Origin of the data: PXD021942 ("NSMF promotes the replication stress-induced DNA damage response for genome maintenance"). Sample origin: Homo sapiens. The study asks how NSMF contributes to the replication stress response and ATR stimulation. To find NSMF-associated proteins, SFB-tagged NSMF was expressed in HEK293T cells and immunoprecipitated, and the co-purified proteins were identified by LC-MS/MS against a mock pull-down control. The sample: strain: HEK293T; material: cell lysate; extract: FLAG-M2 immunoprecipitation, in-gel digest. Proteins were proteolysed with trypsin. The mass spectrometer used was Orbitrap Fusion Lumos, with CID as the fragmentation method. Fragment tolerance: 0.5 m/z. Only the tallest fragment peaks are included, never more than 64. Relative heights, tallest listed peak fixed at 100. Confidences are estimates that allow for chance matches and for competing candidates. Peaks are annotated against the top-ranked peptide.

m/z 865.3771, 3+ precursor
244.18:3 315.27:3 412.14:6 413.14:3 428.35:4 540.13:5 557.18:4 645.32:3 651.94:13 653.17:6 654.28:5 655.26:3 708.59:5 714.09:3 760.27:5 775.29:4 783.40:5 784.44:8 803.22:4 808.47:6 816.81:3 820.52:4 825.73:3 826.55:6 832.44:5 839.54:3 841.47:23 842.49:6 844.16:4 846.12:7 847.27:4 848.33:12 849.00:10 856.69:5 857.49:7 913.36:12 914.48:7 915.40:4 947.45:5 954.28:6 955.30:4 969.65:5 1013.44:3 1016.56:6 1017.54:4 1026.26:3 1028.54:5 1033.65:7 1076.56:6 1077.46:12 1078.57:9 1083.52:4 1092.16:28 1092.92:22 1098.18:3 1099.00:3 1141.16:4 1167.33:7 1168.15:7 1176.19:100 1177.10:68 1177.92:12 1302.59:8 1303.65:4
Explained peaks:
* 244.18 = y2+
* 315.27 = y3+
* 412.14 = y4+
* 540.13 = y5+
* 913.36 = y8+
* 841.47 = b17++
* 1092.16 = b21++
* 1176.19 = b23++
* 784.44 = b23+++
* 914.48 = y8+ M+1
Candidates:
#1 NGADHLLADAYSGHDGSPEM(ox)QPAPQ | very likely, 90%
Chemical formula: C108H160N32O41S; Calculated mass: 2593.1139 Da; Precursor mass error: -1.7 ppm; Matched intensity: 34%; Cleavages seen: 5 of 24; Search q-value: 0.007; From protein: NMDA receptor synaptonuclear signaling and neuronal migration factor (NSMF, Q6X4W1); Position in protein: 42-66; Species: Homo sapiens; Measured neutral mass: 2593.109 Da; Cleavage: one end was not made by the enzyme; Order taken from the database: N1-S17, P18-M20, P24-Q25